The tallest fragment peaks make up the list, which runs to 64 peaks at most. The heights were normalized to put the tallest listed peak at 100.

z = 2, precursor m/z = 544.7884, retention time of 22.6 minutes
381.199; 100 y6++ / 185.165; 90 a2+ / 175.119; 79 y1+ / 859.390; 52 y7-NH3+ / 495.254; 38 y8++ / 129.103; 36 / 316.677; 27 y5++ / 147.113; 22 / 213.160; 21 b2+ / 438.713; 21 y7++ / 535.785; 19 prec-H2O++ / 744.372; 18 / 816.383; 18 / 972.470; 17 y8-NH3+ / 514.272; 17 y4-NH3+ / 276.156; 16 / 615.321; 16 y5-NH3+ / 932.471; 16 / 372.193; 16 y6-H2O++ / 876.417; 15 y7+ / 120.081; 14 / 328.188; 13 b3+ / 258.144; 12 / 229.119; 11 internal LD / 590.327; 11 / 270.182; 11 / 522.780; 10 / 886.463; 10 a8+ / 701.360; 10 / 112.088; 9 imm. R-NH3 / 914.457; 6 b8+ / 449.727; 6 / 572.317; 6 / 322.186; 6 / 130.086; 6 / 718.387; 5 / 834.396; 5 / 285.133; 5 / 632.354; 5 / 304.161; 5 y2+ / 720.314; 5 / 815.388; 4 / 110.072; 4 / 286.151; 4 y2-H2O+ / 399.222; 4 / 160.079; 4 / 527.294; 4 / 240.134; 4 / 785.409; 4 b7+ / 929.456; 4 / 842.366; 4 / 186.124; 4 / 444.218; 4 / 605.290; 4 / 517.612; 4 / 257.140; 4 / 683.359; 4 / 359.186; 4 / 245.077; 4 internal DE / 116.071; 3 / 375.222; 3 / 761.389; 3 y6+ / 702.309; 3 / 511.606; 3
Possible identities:
1. VLDETARER [0.99]
PTMs: none
Molecular formula: C44H77N15O17
Calculated monoisotopic mass: 1087.5622 Da
Matched intensity: 65%
Protein's organism: Homo sapiens

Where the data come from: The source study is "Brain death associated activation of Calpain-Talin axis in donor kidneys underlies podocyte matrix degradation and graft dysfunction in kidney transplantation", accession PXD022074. The sample is from Homo sapiens. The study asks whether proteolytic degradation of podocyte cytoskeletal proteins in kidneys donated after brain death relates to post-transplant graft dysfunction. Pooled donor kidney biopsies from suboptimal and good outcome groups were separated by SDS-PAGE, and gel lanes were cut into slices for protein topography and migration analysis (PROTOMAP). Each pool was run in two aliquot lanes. Conditions of this sample: run type: fraction series; material: kidney cortex biopsy, pooled; fraction: gel slice 11. Proteins were cut into peptides with trypsin. MS instrument: Q Exactive HF.